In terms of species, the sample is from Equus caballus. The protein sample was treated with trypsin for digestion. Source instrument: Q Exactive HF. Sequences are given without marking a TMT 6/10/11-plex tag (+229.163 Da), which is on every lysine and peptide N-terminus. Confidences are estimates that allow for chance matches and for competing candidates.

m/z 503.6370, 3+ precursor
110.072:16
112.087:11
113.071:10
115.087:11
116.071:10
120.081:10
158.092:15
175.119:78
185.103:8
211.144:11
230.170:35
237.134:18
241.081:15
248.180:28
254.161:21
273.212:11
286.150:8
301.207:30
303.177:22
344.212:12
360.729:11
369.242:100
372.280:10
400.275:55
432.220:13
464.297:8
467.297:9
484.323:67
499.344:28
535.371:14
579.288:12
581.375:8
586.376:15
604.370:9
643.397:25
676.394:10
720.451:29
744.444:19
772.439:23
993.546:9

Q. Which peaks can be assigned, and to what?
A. 369.242 y6^2+ | 175.119 y1 | 484.323 y4 | 400.275 b2 | 230.170 cleaved tag | 301.207 b1 | 720.451 y6-NH3 | 499.344 b3 | 643.397 b5 | 772.439 b6 | 254.161 int(PR) | 744.444 a6 | 586.376 b4 | 158.092 y1-NH3 | 211.144 int(PL) | 360.729 y6-NH3^2+ | 112.087 imm. R-NH3 | 273.212 a1 | 372.280 a2 | 993.546 y9-NH3 | 467.297 y4-NH3 | 464.297 int(PRPL)

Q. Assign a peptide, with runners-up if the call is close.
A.
1. AVVSGEPRPLVR [very strong]

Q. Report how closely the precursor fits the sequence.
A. m/z calculated: 503.6419. Resulting error: -9.7 ppm.

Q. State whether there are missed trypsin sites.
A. Count: 0.

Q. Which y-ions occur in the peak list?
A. y1, y4 and y6.